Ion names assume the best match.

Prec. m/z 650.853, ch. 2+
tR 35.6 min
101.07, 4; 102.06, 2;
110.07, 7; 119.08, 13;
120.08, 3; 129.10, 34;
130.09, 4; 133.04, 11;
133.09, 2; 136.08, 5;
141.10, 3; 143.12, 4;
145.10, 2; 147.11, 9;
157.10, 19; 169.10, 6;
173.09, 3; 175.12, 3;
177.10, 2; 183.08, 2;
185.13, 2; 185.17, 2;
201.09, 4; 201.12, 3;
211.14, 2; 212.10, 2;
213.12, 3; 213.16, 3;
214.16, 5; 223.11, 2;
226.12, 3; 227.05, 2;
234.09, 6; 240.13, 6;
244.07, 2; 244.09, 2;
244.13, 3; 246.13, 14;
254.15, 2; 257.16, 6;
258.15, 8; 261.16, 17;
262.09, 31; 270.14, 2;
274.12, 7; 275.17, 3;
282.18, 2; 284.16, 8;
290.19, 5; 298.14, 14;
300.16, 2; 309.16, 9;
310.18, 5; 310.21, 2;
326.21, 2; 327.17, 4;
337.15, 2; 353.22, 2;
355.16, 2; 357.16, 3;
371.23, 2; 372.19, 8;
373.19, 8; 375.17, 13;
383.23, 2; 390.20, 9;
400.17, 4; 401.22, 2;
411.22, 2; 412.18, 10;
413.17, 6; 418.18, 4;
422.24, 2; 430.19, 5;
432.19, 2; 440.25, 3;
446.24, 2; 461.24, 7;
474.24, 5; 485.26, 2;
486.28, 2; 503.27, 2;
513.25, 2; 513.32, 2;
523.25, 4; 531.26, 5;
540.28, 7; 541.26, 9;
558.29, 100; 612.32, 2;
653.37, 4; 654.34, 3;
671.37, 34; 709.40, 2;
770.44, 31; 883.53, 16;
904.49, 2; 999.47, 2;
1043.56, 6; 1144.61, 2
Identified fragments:
y1 +K: 147.11
y2 +N: 261.16
y3 +E: 390.20
y4 +A: 461.24
y5 +P: 558.29
y6 +L: 671.37
y7 +V: 770.44
y8 +I: 883.53
y9 +C[Carbamidomethyl]: 1043.56
y10 +T: 1144.61
b2 +GV: 157.10
b3 +T: 258.15
b4 +C[Carbamidomethyl]: 418.18
b5 +I: 531.26
y1-NH3: 130.09
y2-NH3: 244.13
y3-H2O: 372.19
y5-H2O: 540.28
y5-NH3: 541.26
y6-H2O: 653.37
y6-NH3: 654.34
b3-H2O: 240.13
b4-H2O: 400.17
b5-H2O: 513.25
b6-H2O: 612.32
a2: 129.10
a5: 503.27
internal PA-CO: 141.10
internal PA: 169.10
internal AE-CO: 173.09
internal AE-H2O: 183.08
internal IV-CO: 185.17
internal AE: 201.09
internal VT: 201.12
internal LP: 211.14
internal IV: 213.16
internal TC[Carbamidomethyl]-CO: 234.09
internal TC[Carbamidomethyl]-H2O: 244.07
internal EN: 244.09
internal C[Carbamidomethyl]I-CO: 246.13
internal TC[Carbamidomethyl]: 262.09
internal C[Carbamidomethyl]I: 274.12
internal LPA: 282.18
internal PAE: 298.14
internal VLP: 310.21
internal TC[Carbamidomethyl]I-H2O: 357.16
internal C[Carbamidomethyl]IV: 373.19
internal TC[Carbamidomethyl]I: 375.17
internal LPAE: 411.22
internal PAEN: 412.18
internal VTC[Carbamidomethyl]I: 474.24
internal C[Carbamidomethyl]IVL: 486.28
imm(E): 102.06
imm(C(cam)): 133.04
Possible sequences: {"GVTC[Carbamidomethyl]IVLPAENK": "99%"}
Formula: C56H97N15O18S
Share of listed intensity explained: 77%
Backbone bonds with an ion: 10 of 11
Protein's organism: Homo sapiens
Order not fixed by the main ion series: G1-V2

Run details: Sample: Homo sapiens. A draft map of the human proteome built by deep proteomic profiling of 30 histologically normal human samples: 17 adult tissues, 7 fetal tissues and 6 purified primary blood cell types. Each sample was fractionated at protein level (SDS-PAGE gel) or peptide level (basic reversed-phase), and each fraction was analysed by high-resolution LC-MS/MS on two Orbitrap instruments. Sample details: clinical group: histologically normal; time: adult; material: kidney; extract: basic reversed-phase peptide fractionation; method: basic reversed-phase fractionation, LTQ Orbitrap Velos; fraction: 23. For these spectra the fragmentation method was HCD.